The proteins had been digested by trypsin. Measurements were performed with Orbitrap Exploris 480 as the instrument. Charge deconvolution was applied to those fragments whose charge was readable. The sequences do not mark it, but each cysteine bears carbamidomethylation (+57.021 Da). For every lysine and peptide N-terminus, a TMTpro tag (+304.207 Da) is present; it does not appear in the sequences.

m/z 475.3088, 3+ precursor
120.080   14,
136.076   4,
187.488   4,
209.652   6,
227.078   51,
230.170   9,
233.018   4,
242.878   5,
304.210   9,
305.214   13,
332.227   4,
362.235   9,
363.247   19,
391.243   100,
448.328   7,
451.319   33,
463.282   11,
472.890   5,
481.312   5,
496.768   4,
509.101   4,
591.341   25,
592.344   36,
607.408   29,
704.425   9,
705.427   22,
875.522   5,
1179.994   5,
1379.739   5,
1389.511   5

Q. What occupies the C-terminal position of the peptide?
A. Lysine, written K.

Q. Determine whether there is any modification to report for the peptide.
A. None to report.

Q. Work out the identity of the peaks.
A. 451.319 -> y1 +K | 607.408 -> y3 +GV | 304.210 -> y3++ | 362.235 -> b1 +G | 463.282 -> b2 +T | 591.341 -> b3 +Q | 704.425 -> b4 +L | 305.214 -> whole tag

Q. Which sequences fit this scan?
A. GTQLLGVK (confident)

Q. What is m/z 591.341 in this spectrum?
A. That peak, m/z 591.341, is b3: the first 3 residues (GTQ), charge 1+.